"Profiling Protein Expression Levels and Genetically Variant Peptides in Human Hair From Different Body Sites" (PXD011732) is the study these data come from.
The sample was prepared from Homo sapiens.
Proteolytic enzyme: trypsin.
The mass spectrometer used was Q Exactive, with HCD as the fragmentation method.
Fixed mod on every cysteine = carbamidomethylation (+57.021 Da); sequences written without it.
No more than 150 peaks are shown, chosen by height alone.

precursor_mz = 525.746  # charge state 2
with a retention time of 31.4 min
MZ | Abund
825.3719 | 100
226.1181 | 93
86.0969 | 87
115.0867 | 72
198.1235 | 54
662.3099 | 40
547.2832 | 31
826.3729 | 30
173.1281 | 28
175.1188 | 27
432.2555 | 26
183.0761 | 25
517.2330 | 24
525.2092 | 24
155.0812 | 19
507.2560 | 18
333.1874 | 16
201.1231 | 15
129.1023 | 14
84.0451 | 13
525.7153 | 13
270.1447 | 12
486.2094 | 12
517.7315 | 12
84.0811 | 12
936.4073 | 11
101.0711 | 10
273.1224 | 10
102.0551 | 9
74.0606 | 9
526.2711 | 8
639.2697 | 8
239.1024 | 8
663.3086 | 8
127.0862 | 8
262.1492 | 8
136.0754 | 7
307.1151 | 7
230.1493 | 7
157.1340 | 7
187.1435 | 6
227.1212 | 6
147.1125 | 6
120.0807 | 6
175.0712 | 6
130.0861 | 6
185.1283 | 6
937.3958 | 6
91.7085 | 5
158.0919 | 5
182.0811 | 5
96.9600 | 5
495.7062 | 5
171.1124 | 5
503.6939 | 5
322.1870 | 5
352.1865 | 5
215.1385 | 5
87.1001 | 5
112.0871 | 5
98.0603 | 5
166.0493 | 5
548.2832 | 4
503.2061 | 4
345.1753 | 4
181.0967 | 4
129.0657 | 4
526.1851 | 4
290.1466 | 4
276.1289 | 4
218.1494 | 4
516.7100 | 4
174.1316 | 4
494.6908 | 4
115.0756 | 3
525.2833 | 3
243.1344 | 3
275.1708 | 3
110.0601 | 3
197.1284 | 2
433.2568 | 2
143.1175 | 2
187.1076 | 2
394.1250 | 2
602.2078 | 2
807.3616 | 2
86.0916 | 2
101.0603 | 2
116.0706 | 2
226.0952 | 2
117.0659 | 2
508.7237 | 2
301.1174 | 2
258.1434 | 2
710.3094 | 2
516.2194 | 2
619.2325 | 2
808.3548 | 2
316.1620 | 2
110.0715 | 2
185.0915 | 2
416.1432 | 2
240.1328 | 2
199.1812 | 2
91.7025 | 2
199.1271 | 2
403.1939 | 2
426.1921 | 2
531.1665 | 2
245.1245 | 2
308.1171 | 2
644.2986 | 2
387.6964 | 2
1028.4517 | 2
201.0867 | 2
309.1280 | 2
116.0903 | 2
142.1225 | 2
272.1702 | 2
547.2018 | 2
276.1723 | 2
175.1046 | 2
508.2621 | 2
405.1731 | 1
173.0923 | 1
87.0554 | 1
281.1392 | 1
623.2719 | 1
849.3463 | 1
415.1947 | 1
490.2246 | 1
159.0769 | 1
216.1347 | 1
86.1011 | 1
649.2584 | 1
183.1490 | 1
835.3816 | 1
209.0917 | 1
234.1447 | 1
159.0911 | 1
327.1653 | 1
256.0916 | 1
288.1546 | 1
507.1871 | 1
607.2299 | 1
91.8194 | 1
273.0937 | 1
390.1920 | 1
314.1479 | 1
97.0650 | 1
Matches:
1. (+26.02)-AQYDDVASR - 85%
2. anything else - 15%
Modifications: an acetaldehyde adduct on the N-terminus
Matched intensity: 46%
Bond coverage: 8 of 8
From protein: Keratin, type II cuticular Hb5 (KRT85, P78386)
Position in protein: 297-305
Protein's organism: Homo sapiens
Observed mass: 1049.477 Da
Annotation:
m/z 825.3719: y7
m/z 226.1181: b2
m/z 198.1235: a2
m/z 662.3099: y6
m/z 547.2832: y5
m/z 826.3729: y7 isotope
m/z 175.1188: y1
m/z 432.2555: y4
m/z 517.2330: p-17^2+
m/z 333.1874: y3
m/z 84.0451: imm. Q-17
m/z 517.7315: p-17^2+ isotope
m/z 936.4073: y8-17
m/z 101.0711: imm. Q
m/z 663.3086: y6 isotope
m/z 262.1492: y2
m/z 136.0754: imm. Y
m/z 227.1212: b2 isotope
m/z 158.0919: y1-17
m/z 171.1124: internal-VA
m/z 112.0871: imm. R-17
m/z 98.0603: b1
m/z 548.2832: y5 isotope
m/z 433.2568: y4 isotope
m/z 143.1175: internal-VA-28
m/z 394.1250: internal-YDD
m/z 602.2078: b5-17
m/z 807.3616: y7-18
m/z 258.1434: internal-VAS
m/z 619.2325: b5
m/z 316.1620: y3-17
m/z 240.1328: internal-VAS-18
m/z 199.1271: a2 isotope
m/z 245.1245: y2-17
m/z 644.2986: y6-18
m/z 159.0769: internal-AS
m/z 209.0917: b2-17